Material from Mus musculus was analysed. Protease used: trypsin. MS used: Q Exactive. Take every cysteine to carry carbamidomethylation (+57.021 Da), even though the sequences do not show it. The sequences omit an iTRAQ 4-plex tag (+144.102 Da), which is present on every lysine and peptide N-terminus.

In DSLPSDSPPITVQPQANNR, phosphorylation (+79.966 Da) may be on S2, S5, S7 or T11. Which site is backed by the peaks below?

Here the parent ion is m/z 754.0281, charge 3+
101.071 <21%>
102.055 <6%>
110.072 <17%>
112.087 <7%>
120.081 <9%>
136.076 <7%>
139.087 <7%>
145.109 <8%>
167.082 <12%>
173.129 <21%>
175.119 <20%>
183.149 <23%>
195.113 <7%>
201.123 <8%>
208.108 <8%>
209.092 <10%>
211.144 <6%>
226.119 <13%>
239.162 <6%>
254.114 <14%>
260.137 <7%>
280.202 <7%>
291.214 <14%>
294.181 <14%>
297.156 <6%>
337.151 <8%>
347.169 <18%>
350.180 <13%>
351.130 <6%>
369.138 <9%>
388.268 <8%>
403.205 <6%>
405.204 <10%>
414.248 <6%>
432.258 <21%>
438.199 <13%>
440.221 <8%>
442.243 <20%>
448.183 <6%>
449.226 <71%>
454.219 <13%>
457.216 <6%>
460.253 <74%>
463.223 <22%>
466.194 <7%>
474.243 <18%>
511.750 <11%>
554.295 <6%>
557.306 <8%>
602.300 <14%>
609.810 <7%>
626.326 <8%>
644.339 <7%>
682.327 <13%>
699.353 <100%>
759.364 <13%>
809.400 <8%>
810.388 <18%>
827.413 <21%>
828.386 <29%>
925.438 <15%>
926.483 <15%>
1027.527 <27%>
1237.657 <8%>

Site = S7; peptide = DSLPSDS(+79.97)PPITVQPQANNR. The site that agrees with b5 at 644.339 and b6 at 759.364 is S7 and not S5. For y9 at 1027.527 and y11 at 1237.657, S7 gives a match and placement on T11 gives none. The ions b2 at 347.169, b3 at 460.253 and b6 at 759.364 fit S7 and not S2.

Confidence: 99%
Fragment assignments: Q immonium (101.071) | R-NH3 immonium (112.087) | tag ion (145.109) | int. SL-CO (173.129) | y1 (175.119) | int. LP-CO (183.149) | int. PP (195.113) | int. SL (201.123) | int. LP (211.144) | int. QP (226.119) | b1 (260.137) | int. PQA (297.156) | b2 (347.169) | y6^2+ (350.180) | y3 (403.205) | a3 (432.258) | b3-H2O (442.243) | y4-NH3 (457.216) | b3 (460.253) | y4 (474.243) | b4 (557.306) | y5 (602.300) | b5-H2O (626.326) | b5 (644.339) | y6-NH3 (682.327) | y6 (699.353) | b6 (759.364) | y7-NH3 (810.388) | y7 (827.413) | b7-H3PO4 (828.386) | b8-H3PO4 (925.438) | y8 (926.483) | y9 (1027.527) | y11 (1237.657)